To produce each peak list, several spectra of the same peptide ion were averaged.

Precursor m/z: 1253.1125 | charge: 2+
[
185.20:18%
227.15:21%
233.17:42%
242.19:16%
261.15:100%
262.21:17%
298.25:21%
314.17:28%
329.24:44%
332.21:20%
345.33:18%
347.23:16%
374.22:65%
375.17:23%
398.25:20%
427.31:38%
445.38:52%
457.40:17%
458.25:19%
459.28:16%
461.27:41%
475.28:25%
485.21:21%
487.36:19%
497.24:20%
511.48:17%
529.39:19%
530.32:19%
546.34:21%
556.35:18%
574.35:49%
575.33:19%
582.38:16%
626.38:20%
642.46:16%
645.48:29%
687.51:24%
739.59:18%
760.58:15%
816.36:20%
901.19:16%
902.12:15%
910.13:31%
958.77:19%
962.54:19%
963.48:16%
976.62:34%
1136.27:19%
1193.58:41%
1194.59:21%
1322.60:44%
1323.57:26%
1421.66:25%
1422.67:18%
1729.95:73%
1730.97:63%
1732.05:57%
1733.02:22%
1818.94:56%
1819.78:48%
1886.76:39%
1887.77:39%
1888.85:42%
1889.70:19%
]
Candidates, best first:
  IFILAEPATQVEGC[+57.0215]SEDAVQEAK: almost certain
Modifications: carbamidomethylation on C14 | Elemental formula: C108H173N27O39S | Intensity explained: 47% | Bond coverage: 13 of 22
Marked peaks:
  233.17 a2
  261.15 b2
  329.24 y3-H2O
  347.23 y3
  374.22 b3
  375.17 b3 iso1
  458.25 y4-NH3
  475.28 y4
  487.36 b4
  556.35 y5-H2O
  574.35 y5
  575.33 y5 iso1
  645.48 y6
  687.51 b6
  760.58 y7
  901.19 y17-H2O 2+
  910.13 y17 2+
  976.62 y9
  1193.58 y11
  1194.59 y11 iso1
  1322.60 y12
  1323.57 y12 iso1
  1421.66 y13
  1422.67 y13 iso1
  1818.94 y17
  1819.78 y17 iso1

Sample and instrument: Biological source: Zea mays. The peptide ions were fragmented by HCD. Fragments were measured at unit resolution, so match them within 0.5 m/z.